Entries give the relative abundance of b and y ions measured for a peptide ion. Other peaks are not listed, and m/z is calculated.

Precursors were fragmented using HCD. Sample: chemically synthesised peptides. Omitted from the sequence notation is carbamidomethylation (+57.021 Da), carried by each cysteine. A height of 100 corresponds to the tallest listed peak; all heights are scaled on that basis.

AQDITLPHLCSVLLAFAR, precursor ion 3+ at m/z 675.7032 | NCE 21
- 175.119 | 1 "y(1)"
- 200.103 | 38 "b(2)"
- 246.156 | 1 "y(2)"
- 289.176 | 1 "y(5)++"
- 315.130 | 17 "b(3)"
- 345.719 | 1 "y(6)++"
- 393.224 | 1 "y(3)"
- 428.214 | 7 "b(4)"
- 464.262 | 3 "y(4)"
- 495.274 | 1 "b(9)++"
- 529.262 | 2 "b(5)"
- 575.326 | 1 "y(10)++"
- 577.346 | 3 "y(5)"
- 618.806 | 1 "b(11)++"
- 642.346 | 2 "b(6)"
- 643.856 | 1 "y(11)++"
- 668.340 | 1 "b(12)++"
- 690.430 | 2 "y(6)"
- 692.382 | 21 "y(12)++"
- 724.882 | 1 "b(13)++"
- 748.924 | 9 "y(13)++"
- 781.424 | 1 "b(14)++"
- 789.498 | 1 "y(7)"
- 799.448 | 40 "y(14)++"
- 816.943 | 1 "b(15)++"
- 855.990 | 19 "y(15)++"
- 876.530 | 1 "y(8)"
- 890.477 | 2 "b(16)++"
- 913.503 | 100 "y(16)++"
- 977.533 | 1 "y(17)++"
- 989.541 | 1 "b(9)"
- 1036.561 | 1 "y(9)"
- 1149.645 | 1 "y(10)"
- 1383.757 | 1 "y(12)"

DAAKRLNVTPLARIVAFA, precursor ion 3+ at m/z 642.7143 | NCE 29
- 187.071 | 16 "b(2)"
- 237.123 | 37 "y(2)"
- 258.108 | 5 "b(3)"
- 308.160 | 6 "y(3)"
- 385.219 | 5 "b(7)++"
- 434.754 | 14 "b(8)++"
- 479.298 | 39 "y(9)++"
- 485.277 | 66 "b(9)++"
- 529.821 | 5 "y(10)++"
- 533.804 | 7 "b(10)++"
- 542.305 | 5 "b(5)"
- 590.346 | 5 "b(11)++"
- 655.389 | 2 "b(6)"
- 676.414 | 4 "y(6)"
- 747.451 | 11 "y(7)"
- 760.457 | 3 "b(14)++"
- 769.432 | 3 "b(7)"
- 770.970 | 2 "y(14)++"
- 809.991 | 23 "b(15)++"
- 835.017 | 5 "y(15)++"
- 845.510 | 76 "b(16)++"
- 860.535 | 9 "y(8)"
- 870.536 | 14 "y(16)++"
- 919.044 | 15 "b(17)++"
- 957.588 | 100 "y(9)"
- 969.548 | 16 "b(9)"
- 1058.636 | 10 "y(10)"

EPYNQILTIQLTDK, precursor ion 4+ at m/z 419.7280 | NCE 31
- 147.113 | 100 "y(1)"
- 227.103 | 8 "b(2)"
- 238.639 | 39 "y(4)++"
- 302.669 | 36 "y(5)++"
- 363.187 | 45 "y(3)"
- 476.271 | 42 "y(4)"
- 604.330 | 24 "y(5)"
- 717.414 | 24 "y(6)"
- 1072.567 | 6 "b(9)"

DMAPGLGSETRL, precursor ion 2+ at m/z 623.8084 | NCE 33
- 132.102 | 7 "y(1)"
- 247.075 | 49 "b(2)"
- 288.203 | 1 "y(2)"
- 318.112 | 9 "b(3)"
- 388.219 | 1 "y(7)++"
- 389.251 | 9 "y(3)"
- 465.256 | 100 "y(9)++"
- 472.186 | 1 "b(5)"
- 500.775 | 12 "y(10)++"
- 518.293 | 3 "y(4)"
- 585.270 | 1 "b(6)"
- 605.325 | 10 "y(5)"
- 642.292 | 1 "b(7)"
- 662.347 | 42 "y(6)"
- 775.431 | 14 "y(7)"
- 832.452 | 29 "y(8)"
- 929.505 | 58 "y(9)"
- 1000.542 | 6 "y(10)"

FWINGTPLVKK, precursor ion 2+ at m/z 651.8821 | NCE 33
- 147.113 | 13 "y(1)"
- 275.208 | 18 "y(2)"
- 334.155 | 100 "b(2)"
- 374.276 | 8 "y(3)"
- 447.239 | 4 "b(3)"
- 485.308 | 3 "y(9)++"
- 578.348 | 9 "y(10)++"
- 584.413 | 41 "y(5)"
- 685.461 | 5 "y(6)"
- 742.482 | 24 "y(7)"
- 856.525 | 75 "y(8)"
- 969.609 | 85 "y(9)"
- 1155.688 | 4 "y(10)"

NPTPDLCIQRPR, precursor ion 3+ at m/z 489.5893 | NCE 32
- 175.119 | 61 "y(1)"
- 212.103 | 13 "b(2)"
- 272.172 | 12 "y(2)"
- 313.151 | 4 "b(3)"
- 415.227 | 38 "y(6)++"
- 471.769 | 53 "y(7)++"
- 529.282 | 29 "y(8)++"
- 577.809 | 100 "y(9)++"
- 628.332 | 16 "y(10)++"
- 646.824 | 4 "b(11)++"
- 669.415 | 14 "y(5)"
- 676.859 | 6 "y(11)++"

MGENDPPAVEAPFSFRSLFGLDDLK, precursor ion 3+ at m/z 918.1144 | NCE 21
- 147.113 | 1 "y(1)"
- 189.069 | 2 "b(2)"
- 260.197 | 6 "y(2)"
- 318.112 | 6 "b(3)"
- 375.224 | 1 "y(3)"
- 432.155 | 7 "b(4)"
- 547.182 | 65 "b(5)"
- 644.234 | 4 "b(6)"
- 812.324 | 2 "b(8)"
- 821.435 | 6 "y(14)++"
- 856.954 | 8 "y(15)++"
- 911.393 | 3 "b(9)"
- 921.475 | 13 "y(16)++"
- 971.009 | 6 "y(17)++"
- 1006.528 | 2 "y(18)++"
- 1007.541 | 1 "y(9)"
- 1040.435 | 2 "b(10)"
- 1055.054 | 20 "y(19)++"
- 1103.581 | 100 "y(20)++"
- 1111.472 | 2 "b(11)"
- 1161.094 | 10 "y(21)++"
- 1218.116 | 5 "y(22)++"
- 1247.073 | 2 "b(23)++"
- 1311.148 | 1 "y(24)++"